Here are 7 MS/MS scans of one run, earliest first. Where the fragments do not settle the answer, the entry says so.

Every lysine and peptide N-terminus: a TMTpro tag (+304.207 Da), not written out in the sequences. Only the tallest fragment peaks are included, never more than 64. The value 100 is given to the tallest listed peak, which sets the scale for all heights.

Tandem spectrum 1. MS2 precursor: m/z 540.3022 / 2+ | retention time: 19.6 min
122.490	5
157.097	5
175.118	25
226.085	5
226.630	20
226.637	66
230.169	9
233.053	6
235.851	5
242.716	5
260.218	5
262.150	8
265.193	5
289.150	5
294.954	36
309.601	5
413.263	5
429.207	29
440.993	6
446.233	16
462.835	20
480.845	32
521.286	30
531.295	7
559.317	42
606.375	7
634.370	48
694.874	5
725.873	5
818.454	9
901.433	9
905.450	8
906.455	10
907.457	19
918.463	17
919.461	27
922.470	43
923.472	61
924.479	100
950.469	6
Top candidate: SELPSSR, leaning, 80%
Annotated peaks:
122.490	5	unassigned
157.097	5	unassigned
175.118	25	y1
226.085	5	unassigned
226.630	20	unassigned
226.637	66	unassigned
230.169	9	unassigned
233.053	6	unassigned
235.851	5	unassigned
242.716	5	unassigned
260.218	5	unassigned
262.150	8	y2
265.193	5	unassigned
289.150	5	unassigned
294.954	36	unassigned
309.601	5	unassigned
413.263	5	unassigned
429.207	29	y4-NH3
440.993	6	unassigned
446.233	16	y4
462.835	20	unassigned
480.845	32	unassigned
521.286	30	b2
531.295	7	precursor-H2O 2+
559.317	42	y5
606.375	7	a3
634.370	48	b3
694.874	5	unassigned
725.873	5	unassigned
818.454	9	b5
901.433	9	unassigned
905.450	8	unassigned
906.455	10	unassigned
907.457	19	unassigned
918.463	17	unassigned
919.461	27	unassigned
922.470	43	unassigned
923.472	61	unassigned
924.479	100	unassigned
950.469	6	unassigned

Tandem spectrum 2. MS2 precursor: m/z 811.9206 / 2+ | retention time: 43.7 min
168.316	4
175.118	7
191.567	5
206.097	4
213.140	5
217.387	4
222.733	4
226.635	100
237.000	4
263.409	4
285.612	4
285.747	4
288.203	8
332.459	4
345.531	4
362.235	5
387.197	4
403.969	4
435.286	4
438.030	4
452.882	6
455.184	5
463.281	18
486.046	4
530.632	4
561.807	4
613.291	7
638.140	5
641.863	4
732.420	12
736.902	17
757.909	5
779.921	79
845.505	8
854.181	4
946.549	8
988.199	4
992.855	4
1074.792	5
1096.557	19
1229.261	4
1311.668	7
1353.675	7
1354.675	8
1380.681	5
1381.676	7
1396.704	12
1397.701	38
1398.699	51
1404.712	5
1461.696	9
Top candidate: GTPTAITPEM(ox)ER, fairly confident, 90%
Theoretical neutral mass: 1621.8306 Da | Share of listed intensity explained: 31% | Protein: Nebulin (Neb, A0A571BF58) | Taxon: Mus musculus | Order not fixed by the main ion series: P3-A5, P8-E11
Annotated peaks:
168.316	4	unassigned
175.118	7	y1
191.567	5	unassigned
206.097	4	unassigned
213.140	5	unassigned
217.387	4	unassigned
222.733	4	unassigned
226.635	100	unassigned
237.000	4	unassigned
263.409	4	unassigned
285.612	4	unassigned
285.747	4	unassigned
288.203	8	unassigned
332.459	4	unassigned
345.531	4	unassigned
362.235	5	b1
387.197	4	y3-CH4SO
403.969	4	unassigned
435.286	4	a2
438.030	4	unassigned
452.882	6	unassigned
455.184	5	unassigned
463.281	18	b2
486.046	4	unassigned
530.632	4	unassigned
561.807	4	unassigned
613.291	7	y5-CH4SO
638.140	5	unassigned
641.863	4	unassigned
732.420	12	b5
736.902	17	unassigned
757.909	5	unassigned
779.921	79	precursor-CH4SO 2+
845.505	8	b6
854.181	4	unassigned
946.549	8	b7
988.199	4	unassigned
992.855	4	unassigned
1074.792	5	unassigned
1096.557	19	y10-CH4SO
1229.261	4	unassigned
1311.668	7	unassigned
1353.675	7	unassigned
1354.675	8	unassigned
1380.681	5	unassigned
1381.676	7	unassigned
1396.704	12	unassigned
1397.701	38	unassigned
1398.699	51	unassigned
1404.712	5	unassigned
1461.696	9	unassigned

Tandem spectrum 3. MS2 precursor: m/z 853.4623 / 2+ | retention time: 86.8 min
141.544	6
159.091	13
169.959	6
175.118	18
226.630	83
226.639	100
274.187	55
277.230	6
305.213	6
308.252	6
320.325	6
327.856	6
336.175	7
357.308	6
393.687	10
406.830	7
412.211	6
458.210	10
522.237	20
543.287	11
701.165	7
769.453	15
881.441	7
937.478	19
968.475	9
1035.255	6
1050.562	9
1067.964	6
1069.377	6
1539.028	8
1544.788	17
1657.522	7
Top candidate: TVSETDIIPGDVR, fairly confident, 90%
Theoretical neutral mass: 1704.9219 Da | Share of listed intensity explained: 26% | Protein: Xin actin-binding repeat-containing protein 2 (Xirp2, Q4U4S6) | Taxon: Mus musculus | Order not fixed by the main ion series: T1-D6, P9-D11
Annotated peaks:
141.544	6	unassigned
159.091	13	unassigned
169.959	6	unassigned
175.118	18	y1
226.630	83	unassigned
226.639	100	unassigned
274.187	55	y2
277.230	6	unassigned
305.213	6	intact tag
308.252	6	unassigned
320.325	6	unassigned
327.856	6	unassigned
336.175	7	unassigned
357.308	6	unassigned
393.687	10	unassigned
406.830	7	unassigned
412.211	6	unassigned
458.210	10	unassigned
522.237	20	unassigned
543.287	11	y5
701.165	7	unassigned
769.453	15	y7
881.441	7	unassigned
937.478	19	b6
968.475	9	unassigned
1035.255	6	unassigned
1050.562	9	b7
1067.964	6	unassigned
1069.377	6	unassigned
1539.028	8	unassigned
1544.788	17	unassigned
1657.522	7	unassigned

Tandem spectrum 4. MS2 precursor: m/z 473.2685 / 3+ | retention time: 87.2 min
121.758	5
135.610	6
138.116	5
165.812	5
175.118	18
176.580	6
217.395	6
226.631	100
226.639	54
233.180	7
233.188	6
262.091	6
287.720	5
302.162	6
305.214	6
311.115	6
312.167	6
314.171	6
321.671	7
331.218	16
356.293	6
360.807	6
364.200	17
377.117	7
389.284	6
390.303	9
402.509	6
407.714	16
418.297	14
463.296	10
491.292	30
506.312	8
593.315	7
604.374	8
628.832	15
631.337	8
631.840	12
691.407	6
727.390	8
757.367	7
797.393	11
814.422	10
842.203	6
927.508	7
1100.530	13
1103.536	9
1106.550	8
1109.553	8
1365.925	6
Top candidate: GEISM(ox)EK, tentative, 60%; LWQADVPAGR as its M+1 isotope, doubtful, 5%
More than one peptide fits the precursor and some of the fragments.
Annotated peaks, taking the likeliest candidate:
121.758	5	unassigned
135.610	6	unassigned
138.116	5	unassigned
165.812	5	unassigned
175.118	18	unassigned
176.580	6	unassigned
217.395	6	unassigned
226.631	100	unassigned
226.639	54	unassigned
233.180	7	unassigned
233.188	6	unassigned
262.091	6	unassigned
287.720	5	unassigned
302.162	6	unassigned
305.214	6	intact tag
311.115	6	unassigned
312.167	6	unassigned
314.171	6	unassigned
321.671	7	unassigned
331.218	16	unassigned
356.293	6	unassigned
360.807	6	unassigned
364.200	17	y3 2+
377.117	7	unassigned
389.284	6	unassigned
390.303	9	unassigned
402.509	6	unassigned
407.714	16	y4 2+
418.297	14	unassigned
463.296	10	unassigned
491.292	30	unassigned
506.312	8	unassigned
593.315	7	unassigned
604.374	8	unassigned
628.832	15	unassigned
631.337	8	unassigned
631.840	12	unassigned
691.407	6	unassigned
727.390	8	y3
757.367	7	unassigned
797.393	11	y4-NH3
814.422	10	y4
842.203	6	unassigned
927.508	7	y5
1100.530	13	unassigned
1103.536	9	unassigned
1106.550	8	unassigned
1109.553	8	unassigned
1365.925	6	unassigned

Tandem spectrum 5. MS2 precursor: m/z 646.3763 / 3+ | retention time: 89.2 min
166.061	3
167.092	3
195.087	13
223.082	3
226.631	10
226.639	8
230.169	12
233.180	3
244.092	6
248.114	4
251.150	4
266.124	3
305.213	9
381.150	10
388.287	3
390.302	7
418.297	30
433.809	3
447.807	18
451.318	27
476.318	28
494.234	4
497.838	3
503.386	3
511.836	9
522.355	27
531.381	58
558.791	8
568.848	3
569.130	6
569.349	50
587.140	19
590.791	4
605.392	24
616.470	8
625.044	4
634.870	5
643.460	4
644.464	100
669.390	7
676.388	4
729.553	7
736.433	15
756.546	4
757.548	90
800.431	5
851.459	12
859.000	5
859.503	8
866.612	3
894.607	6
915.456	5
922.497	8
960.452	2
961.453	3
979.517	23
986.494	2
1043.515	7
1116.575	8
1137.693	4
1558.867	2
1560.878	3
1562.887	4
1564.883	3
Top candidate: LLLLHGADMM(ox)AK, confident, 99%
Theoretical neutral mass: 1936.1135 Da | Share of listed intensity explained: 84% | Protein: Ankyrin repeat domain-containing protein 2 (Ankrd2, Q9WV06) | Taxon: Mus musculus | Order not fixed by the main ion series: none
Annotated peaks:
166.061	3	unassigned
167.092	3	HG-CO internal
195.087	13	HG internal
223.082	3	unassigned
226.631	10	unassigned
226.639	8	unassigned
230.169	12	unassigned
233.180	3	unassigned
244.092	6	GAD internal
248.114	4	unassigned
251.150	4	LH internal
266.124	3	HGA internal
305.213	9	intact tag
381.150	10	HGAD internal
388.287	3	unassigned
390.302	7	a1
418.297	30	b1
433.809	3	unassigned
447.807	18	b5 2+
451.318	27	y1
476.318	28	b6 2+
494.234	4	unassigned
497.838	3	unassigned
503.386	3	a2
511.836	9	b7 2+
522.355	27	y2
531.381	58	b2
558.791	8	y8-CH4SO 2+
568.848	3	unassigned
569.130	6	unassigned
569.349	50	b8 2+
587.140	19	unassigned
590.791	4	y8 2+
605.392	24	y3-CH4SO
616.470	8	a3
625.044	4	precursor-CH4SO 3+
634.870	5	b9 2+
643.460	4	unassigned
644.464	100	b3
669.390	7	y3
676.388	4	unassigned
729.553	7	a4
736.433	15	y4-CH4SO
756.546	4	unassigned
757.548	90	b4
800.431	5	y4
851.459	12	y5-CH4SO
859.000	5	unassigned
859.503	8	unassigned
866.612	3	a5
894.607	6	b5
915.456	5	y5
922.497	8	y6-CH4SO
960.452	2	unassigned
961.453	3	unassigned
979.517	23	y7-CH4SO
986.494	2	y6
1043.515	7	y7
1116.575	8	y8-CH4SO
1137.693	4	b8
1558.867	2	unassigned
1560.878	3	unassigned
1562.887	4	unassigned
1564.883	3	unassigned

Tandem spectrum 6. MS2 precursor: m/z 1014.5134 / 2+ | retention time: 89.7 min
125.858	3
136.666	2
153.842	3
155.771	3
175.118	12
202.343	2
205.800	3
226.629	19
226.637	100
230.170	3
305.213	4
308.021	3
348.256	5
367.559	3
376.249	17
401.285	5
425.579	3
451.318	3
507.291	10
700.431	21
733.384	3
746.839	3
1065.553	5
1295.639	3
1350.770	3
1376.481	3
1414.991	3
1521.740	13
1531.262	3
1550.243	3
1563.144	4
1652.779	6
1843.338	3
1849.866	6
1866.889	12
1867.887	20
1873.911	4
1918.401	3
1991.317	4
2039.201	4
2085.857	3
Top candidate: AMPETESYDAVEIIR, confident, 99%
Theoretical neutral mass: 2027.0206 Da | Share of listed intensity explained: 31% | Protein: Xin actin-binding repeat-containing protein 2 (Xirp2, Q4U4S6) | Taxon: Mus musculus | Order not fixed by the main ion series: P3-E4, T5-E6, S7-D9, A10-E12
Annotated peaks:
125.858	3	unassigned
136.666	2	unassigned
153.842	3	unassigned
155.771	3	unassigned
175.118	12	y1
202.343	2	unassigned
205.800	3	unassigned
226.629	19	unassigned
226.637	100	unassigned
230.170	3	unassigned
305.213	4	intact tag
308.021	3	unassigned
348.256	5	a1
367.559	3	unassigned
376.249	17	b1
401.285	5	y3
425.579	3	unassigned
451.318	3	unassigned
507.291	10	b2
700.431	21	y6
733.384	3	b4
746.839	3	unassigned
1065.553	5	y9
1295.639	3	y11
1350.770	3	unassigned
1376.481	3	unassigned
1414.991	3	unassigned
1521.740	13	y13
1531.262	3	unassigned
1550.243	3	unassigned
1563.144	4	unassigned
1652.779	6	y14
1843.338	3	unassigned
1849.866	6	unassigned
1866.889	12	unassigned
1867.887	20	unassigned
1873.911	4	unassigned
1918.401	3	unassigned
1991.317	4	unassigned
2039.201	4	unassigned
2085.857	3	unassigned

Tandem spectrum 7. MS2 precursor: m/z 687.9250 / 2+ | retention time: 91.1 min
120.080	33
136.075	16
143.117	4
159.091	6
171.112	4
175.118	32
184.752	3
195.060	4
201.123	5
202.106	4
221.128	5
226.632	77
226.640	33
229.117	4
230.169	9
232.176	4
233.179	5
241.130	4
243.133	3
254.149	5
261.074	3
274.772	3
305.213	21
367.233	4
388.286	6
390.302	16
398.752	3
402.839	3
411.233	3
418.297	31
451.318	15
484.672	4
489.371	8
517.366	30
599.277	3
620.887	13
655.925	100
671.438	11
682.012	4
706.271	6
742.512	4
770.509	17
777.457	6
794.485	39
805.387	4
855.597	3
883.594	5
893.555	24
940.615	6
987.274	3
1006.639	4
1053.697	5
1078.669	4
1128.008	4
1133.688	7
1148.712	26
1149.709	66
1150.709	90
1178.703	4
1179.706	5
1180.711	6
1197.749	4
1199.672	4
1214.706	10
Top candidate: IVPGVIGLM(ox)R, confident, 99%
Theoretical neutral mass: 1373.8389 Da | Share of listed intensity explained: 39% | Protein: Titin (Ttn, A2ASS6) | Taxon: Mus musculus | Order not fixed by the main ion series: P3-G4
Annotated peaks:
120.080	33	unassigned
136.075	16	unassigned
143.117	4	unassigned
159.091	6	unassigned
171.112	4	unassigned
175.118	32	y1
184.752	3	unassigned
195.060	4	unassigned
201.123	5	unassigned
202.106	4	unassigned
221.128	5	unassigned
226.632	77	unassigned
226.640	33	unassigned
229.117	4	unassigned
230.169	9	unassigned
232.176	4	unassigned
233.179	5	unassigned
241.130	4	unassigned
243.133	3	unassigned
254.149	5	unassigned
261.074	3	unassigned
274.772	3	unassigned
305.213	21	intact tag
367.233	4	unassigned
388.286	6	unassigned
390.302	16	a1
398.752	3	unassigned
402.839	3	unassigned
411.233	3	unassigned
418.297	31	b1
451.318	15	unassigned
484.672	4	unassigned
489.371	8	a2
517.366	30	b2
599.277	3	unassigned
620.887	13	unassigned
655.925	100	precursor-CH4SO 2+
671.438	11	b4
682.012	4	unassigned
706.271	6	unassigned
742.512	4	a5
770.509	17	b5
777.457	6	unassigned
794.485	39	y8-CH4SO
805.387	4	unassigned
855.597	3	a6
883.594	5	b6
893.555	24	y9-CH4SO
940.615	6	b7
987.274	3	unassigned
1006.639	4	unassigned
1053.697	5	b8
1078.669	4	unassigned
1128.008	4	unassigned
1133.688	7	unassigned
1148.712	26	unassigned
1149.709	66	unassigned
1150.709	90	unassigned
1178.703	4	unassigned
1179.706	5	unassigned
1180.711	6	unassigned
1197.749	4	unassigned
1199.672	4	unassigned
1214.706	10	unassigned

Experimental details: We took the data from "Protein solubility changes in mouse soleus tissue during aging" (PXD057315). The analysed material came from Mus musculus. The study examines how protein solubility changes in mouse soleus muscle during aging, profiling soluble and insoluble (insolubilome) protein fractions. Samples were multiplexed with 18-plex TMT, so each run holds a mix of conditions; the runs are basic pH reverse phase fractions of one TMT mix. Conditions of this sample: run type: fraction series; material: soleus muscle; fraction: 42. Enzyme: trypsin. Instrument: Orbitrap Exploris 480, HCD.